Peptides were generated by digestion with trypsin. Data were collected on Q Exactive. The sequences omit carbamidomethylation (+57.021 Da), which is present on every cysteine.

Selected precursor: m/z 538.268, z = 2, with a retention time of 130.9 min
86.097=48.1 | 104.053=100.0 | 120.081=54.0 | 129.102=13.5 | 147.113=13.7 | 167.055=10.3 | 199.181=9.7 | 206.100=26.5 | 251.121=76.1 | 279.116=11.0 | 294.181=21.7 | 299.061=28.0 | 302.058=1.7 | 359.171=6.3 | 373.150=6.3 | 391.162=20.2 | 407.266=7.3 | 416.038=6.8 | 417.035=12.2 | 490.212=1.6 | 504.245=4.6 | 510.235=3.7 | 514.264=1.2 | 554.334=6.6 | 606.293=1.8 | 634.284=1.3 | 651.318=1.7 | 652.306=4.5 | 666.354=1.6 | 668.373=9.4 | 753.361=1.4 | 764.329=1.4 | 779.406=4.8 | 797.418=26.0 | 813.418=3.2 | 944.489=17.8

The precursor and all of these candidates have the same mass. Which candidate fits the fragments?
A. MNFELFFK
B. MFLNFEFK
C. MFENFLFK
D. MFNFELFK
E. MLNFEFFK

The peptide is MFENFLFK (C).

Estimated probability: 0.99
Peak assignments: immonium L/I at 86.097, immonium M at 104.053, immonium F at 120.081, y1-H2O at 129.102, y1 at 147.113, a2 at 251.121, b2 at 279.116, y2 at 294.181, internal FEN-H2O at 373.150, internal FEN at 391.162, y3 at 407.266, internal ENFL at 504.245, y4 at 554.334, y5 at 668.373, y6-H2O at 779.406, y6 at 797.418, y7 at 944.489